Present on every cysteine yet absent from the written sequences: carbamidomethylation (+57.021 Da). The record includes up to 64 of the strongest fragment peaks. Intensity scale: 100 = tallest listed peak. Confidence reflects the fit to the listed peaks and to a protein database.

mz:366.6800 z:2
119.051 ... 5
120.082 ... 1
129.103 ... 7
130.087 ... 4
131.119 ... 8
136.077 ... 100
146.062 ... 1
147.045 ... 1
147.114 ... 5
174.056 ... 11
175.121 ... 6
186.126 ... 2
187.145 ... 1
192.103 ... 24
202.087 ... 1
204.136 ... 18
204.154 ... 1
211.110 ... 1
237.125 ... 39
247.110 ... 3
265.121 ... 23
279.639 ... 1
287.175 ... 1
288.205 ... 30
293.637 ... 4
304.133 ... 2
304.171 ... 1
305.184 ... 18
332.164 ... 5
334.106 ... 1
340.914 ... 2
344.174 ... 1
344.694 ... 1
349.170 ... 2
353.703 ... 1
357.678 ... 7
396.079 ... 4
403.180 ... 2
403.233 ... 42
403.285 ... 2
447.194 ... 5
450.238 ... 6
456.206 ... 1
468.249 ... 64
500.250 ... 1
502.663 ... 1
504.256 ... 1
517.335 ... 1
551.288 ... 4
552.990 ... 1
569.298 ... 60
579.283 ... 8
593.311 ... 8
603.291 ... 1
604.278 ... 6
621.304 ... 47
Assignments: imm Y (136.077), y4 (468.249), y5 (569.298), a2 (237.125), b2 (265.121), y3 (305.184), y2 (204.136), y1-H2O (129.103), parent-H2O^2 (357.678), y4-H2O (450.238), y1 (147.114), y5-H2O (551.288), y1-NH3 (130.087), b2-H2O (247.110), y2-H2O (186.126), y3-H2O (287.175)
Candidate: YTYTGK
Match probability: 0.90
Also possible: none
Mods: none; Chemical formula: C34H49N7O11; Monoisotopic mass: 731.3490 Da; Error: -4.9 ppm; Intensity explained: 59%; Order taken from the database: none

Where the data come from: The sample was sourced from Homo sapiens. Acquired with HCD fragmentation.